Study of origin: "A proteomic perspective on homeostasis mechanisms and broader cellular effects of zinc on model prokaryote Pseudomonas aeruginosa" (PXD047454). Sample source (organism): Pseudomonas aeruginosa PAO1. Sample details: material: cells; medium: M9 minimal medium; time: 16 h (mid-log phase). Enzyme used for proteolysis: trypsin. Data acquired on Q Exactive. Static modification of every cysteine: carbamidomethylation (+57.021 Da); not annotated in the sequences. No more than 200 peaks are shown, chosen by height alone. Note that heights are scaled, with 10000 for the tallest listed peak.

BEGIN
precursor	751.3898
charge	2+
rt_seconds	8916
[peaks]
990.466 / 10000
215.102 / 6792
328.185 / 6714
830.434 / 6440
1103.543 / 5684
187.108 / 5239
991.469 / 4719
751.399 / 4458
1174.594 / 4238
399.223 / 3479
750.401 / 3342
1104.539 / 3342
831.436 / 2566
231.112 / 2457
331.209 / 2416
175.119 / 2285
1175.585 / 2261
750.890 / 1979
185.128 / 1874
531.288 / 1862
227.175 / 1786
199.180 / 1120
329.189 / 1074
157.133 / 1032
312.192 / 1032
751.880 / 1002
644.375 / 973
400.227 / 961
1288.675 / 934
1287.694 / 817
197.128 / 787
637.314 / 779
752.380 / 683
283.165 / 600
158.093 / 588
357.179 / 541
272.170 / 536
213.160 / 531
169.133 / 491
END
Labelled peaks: internal-LA-CO 157.133 | y(1)-NH3 158.093 | y(1) 175.119 | internal-LA 185.128 | a(2) 187.108 | internal-VL 213.160 | b(2) 215.102 | b(3) 328.185 | b(3) iso1 329.189 | y(3) 331.209 | internal-AEGV 357.179 | b(4) 399.223 | b(4) iso1 400.227 | y(5) 531.288 | y(6) 644.375 | y(8) 830.434 | y(8) iso1 831.436 | y(9) 990.466 | y(9) iso1 991.469 | y(10) 1103.543 | y(10) iso1 1104.539 | y(11) 1174.594
Leading candidate: DVLALCGELAEGVR, probability 0.99
Modifications: only the fixed ones
Chemical formula: C63H108N18O22S
Matched intensity: 75%
Species: Pseudomonas aeruginosa
Measured neutral mass: 1500.765 Da